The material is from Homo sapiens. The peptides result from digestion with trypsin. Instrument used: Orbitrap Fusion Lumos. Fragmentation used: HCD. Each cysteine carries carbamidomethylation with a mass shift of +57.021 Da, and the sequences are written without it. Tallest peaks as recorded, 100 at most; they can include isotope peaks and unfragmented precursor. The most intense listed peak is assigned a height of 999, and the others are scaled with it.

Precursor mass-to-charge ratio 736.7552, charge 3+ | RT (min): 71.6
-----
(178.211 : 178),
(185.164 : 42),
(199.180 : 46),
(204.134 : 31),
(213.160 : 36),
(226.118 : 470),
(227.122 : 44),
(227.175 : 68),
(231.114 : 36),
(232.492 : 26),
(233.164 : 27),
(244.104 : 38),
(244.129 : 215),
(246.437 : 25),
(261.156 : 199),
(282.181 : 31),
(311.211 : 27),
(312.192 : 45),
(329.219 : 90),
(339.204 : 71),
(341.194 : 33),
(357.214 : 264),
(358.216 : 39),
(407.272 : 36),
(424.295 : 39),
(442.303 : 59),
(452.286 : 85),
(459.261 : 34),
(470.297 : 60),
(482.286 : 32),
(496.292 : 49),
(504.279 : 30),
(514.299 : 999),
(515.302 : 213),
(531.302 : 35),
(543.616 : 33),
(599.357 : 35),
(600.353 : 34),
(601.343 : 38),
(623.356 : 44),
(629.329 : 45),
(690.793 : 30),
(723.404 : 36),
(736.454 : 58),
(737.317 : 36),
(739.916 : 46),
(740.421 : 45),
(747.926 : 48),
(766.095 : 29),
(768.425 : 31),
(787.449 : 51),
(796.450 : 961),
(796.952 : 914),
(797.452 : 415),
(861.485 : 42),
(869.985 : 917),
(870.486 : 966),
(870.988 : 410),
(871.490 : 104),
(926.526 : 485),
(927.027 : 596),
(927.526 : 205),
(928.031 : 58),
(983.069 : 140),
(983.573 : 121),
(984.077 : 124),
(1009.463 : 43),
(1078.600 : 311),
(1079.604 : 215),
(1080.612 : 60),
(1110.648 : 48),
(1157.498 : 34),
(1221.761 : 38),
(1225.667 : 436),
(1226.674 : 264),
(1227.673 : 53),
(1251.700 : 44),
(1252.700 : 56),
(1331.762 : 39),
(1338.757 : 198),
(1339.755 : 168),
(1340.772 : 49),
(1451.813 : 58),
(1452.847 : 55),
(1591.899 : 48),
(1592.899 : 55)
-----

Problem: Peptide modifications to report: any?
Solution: Yes: a diglycine remnant of ubiquitin on K14.

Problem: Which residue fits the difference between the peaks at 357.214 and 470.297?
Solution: For a gap of 113.083, the match is leucine or isoleucine (L/I), with residue mass 113.084.

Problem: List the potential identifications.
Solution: GSVLLFPSRPGLLK[GG]DPGVGGK, very high, 99%

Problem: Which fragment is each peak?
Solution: internal VL-CO = 185.164, internal LL-CO = 199.180, y_2 = 204.134, internal VL = 213.160, b_3-H2O = 226.118, b_3-H2O iso1 = 227.122, internal LL = 227.175, b_3 = 244.129, y_3 = 261.156, a_4 = 329.219, b_4-H2O = 339.204, internal PSR = 341.194, b_4 = 357.214, b_4 iso1 = 358.216, a_5 = 442.303, b_5-H2O = 452.286, b_5 = 470.297, y_6 = 514.299, y_6 iso1 = 515.302, b_6-H2O = 599.357, y_7 = 629.329, y_14++ = 747.926, y_15-H2O++ = 787.449, y_15++ = 796.450, y_15++ iso1 = 796.952, y_15++ iso2 = 797.452, y_16++ = 869.985, y_16++ iso1 = 870.486, y_16++ iso2 = 870.988, y_16++ iso3 = 871.490, y_17++ = 926.526, y_17++ iso1 = 927.027, y_17++ iso2 = 927.526, y_17++ iso3 = 928.031, y_18++ = 983.069, y_18++ iso1 = 983.573, y_18++ iso2 = 984.077, y_12 = 1251.700, y_12 iso1 = 1252.700, y_15 = 1591.899, y_15 iso1 = 1592.899